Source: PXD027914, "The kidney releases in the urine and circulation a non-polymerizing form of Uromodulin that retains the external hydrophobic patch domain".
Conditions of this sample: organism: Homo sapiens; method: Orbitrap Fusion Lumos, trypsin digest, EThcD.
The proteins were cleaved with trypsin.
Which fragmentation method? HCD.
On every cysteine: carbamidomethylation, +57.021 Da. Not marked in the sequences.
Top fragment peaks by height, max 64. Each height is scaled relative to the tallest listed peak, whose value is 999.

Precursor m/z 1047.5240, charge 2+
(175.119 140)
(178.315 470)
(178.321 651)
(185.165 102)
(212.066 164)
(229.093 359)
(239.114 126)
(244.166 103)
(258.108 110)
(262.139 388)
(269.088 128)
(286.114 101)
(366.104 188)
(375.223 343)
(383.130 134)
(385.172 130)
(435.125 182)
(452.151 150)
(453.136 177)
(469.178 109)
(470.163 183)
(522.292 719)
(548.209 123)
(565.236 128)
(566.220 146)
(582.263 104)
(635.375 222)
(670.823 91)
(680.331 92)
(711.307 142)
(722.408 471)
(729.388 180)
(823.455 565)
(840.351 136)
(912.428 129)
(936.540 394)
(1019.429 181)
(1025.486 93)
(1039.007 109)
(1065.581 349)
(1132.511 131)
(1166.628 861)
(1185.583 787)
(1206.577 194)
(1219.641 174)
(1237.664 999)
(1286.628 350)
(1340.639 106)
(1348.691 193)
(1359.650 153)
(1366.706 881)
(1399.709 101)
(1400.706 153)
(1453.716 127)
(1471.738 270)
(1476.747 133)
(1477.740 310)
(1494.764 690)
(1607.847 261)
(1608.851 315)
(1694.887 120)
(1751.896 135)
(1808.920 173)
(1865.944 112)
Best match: NNGGGSLQEATELTSLFIDK
How sure: 99%
PTMs: none | Precursor error: +2.8 ppm | Intensity explained: 63% | Bond coverage: 17 of 19 | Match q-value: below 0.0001 | Neutral mass: 2093.033 Da | Order not fixed by the main ion series: D19-K20
Labelled peaks: 1237.664 -> y11 | 1366.706 -> y12 | 1166.628 -> y10 | 522.292 -> y4 | 1494.764 -> y13 | 823.455 -> y7 | 722.408 -> y6 | 936.540 -> y8 | 262.139 -> y2 | 229.093 -> b2 | 1065.581 -> y9 | 375.223 -> y3 | 1608.851 -> y14 isotope | 1477.740 -> y13-NH3 | 1607.847 -> y14 | 635.375 -> y5 | 1348.691 -> y12-H2O | 470.163 -> b6-NH3 | 1808.920 -> y17 | 212.066 -> b2-NH3 | 711.307 -> b8-NH3 | 840.351 -> b9-NH3 | 1751.896 -> y16 | 383.130 -> b5-NH3 | 1476.747 -> y13-H2O | 269.088 -> b3-NH3 | 1694.887 -> y15 | 1865.944 -> y18 | 258.108 -> internal QE | 469.178 -> b6-H2O | 1039.007 -> precursor-NH3(2+) | 582.263 -> b7-H2O | 286.114 -> b3